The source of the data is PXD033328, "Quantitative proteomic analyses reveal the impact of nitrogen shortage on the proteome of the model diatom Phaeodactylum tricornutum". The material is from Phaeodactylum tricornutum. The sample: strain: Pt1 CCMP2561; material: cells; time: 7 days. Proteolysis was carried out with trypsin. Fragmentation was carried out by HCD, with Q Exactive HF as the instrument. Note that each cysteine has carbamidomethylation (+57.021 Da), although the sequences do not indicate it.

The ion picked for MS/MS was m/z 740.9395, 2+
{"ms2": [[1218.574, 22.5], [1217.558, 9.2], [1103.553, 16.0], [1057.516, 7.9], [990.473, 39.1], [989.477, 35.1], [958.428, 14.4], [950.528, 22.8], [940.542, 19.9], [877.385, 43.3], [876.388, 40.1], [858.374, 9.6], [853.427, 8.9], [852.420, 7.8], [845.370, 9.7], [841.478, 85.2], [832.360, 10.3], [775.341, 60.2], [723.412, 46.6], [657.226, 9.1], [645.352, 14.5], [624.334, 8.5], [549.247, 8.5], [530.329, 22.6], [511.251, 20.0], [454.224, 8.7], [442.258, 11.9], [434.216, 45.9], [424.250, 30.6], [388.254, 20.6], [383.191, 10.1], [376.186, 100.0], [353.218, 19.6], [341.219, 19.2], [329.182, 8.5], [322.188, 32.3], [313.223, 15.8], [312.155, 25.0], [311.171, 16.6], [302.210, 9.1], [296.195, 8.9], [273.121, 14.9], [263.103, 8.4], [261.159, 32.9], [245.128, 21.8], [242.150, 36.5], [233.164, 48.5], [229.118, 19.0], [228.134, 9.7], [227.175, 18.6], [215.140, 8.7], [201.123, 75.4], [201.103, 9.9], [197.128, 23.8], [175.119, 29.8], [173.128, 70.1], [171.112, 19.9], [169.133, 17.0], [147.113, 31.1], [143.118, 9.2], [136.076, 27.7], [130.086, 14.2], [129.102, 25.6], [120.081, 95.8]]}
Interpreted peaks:
147.113  y1+ +K
388.254  y4+ +GIA
530.329  y6+ +AA
645.352  y7+ +D
841.478  y9+ +PV
940.542  y10+ +V
201.123  b2+ +SL
442.258  b5+ +LGA
129.102  y1-H2O+
130.086  y1-NH3+
313.223  y3-H2O+
296.195  b3-H2O+
353.218  b4-H2O+
424.250  b5-H2O+
173.128  a2+
228.134  int GAV
242.150  int LGA
312.155  int PVD
341.219  int LGAV
383.191  int PVDA
511.251  int PVDAAG
Matches:
1. SLLGAVVPVDAAGIAK: 99%
Explained intensity: 36%; Protein match: Uncharacterized protein (PTTT1_LOCUS54890, A0A8J9TPM7); Position in protein: 147-162; Taxon: Phaeodactylum tricornutum; Neutral mass: 1479.864 Da